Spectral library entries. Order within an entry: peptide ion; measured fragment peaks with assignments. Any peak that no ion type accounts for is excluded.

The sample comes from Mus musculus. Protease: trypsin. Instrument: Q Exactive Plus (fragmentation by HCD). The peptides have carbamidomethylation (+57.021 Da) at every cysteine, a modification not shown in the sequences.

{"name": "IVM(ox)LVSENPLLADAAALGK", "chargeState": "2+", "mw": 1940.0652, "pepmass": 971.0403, "masses": [147.1123, 212.1033, 213.1596, 233.1319, 261.1250, 325.1860, 329.1436, 360.1942, 473.2800, 530.3283, 716.3904, 1039.6115, 1153.6578, 1369.7295], "heights": [77, 94, 103, 85, 128, 69, 62, 1000, 249, 132, 259, 519, 90, 479], "ion": ["y1", "int(NP)", "b2", "int(M(ox)L-CO)", "int(M(ox)L)", "int(NPL)", "int(ADAA)", "b3", "b4", "y6", "y8", "y11", "y12", "y14"]}
Assignment confidence: 99%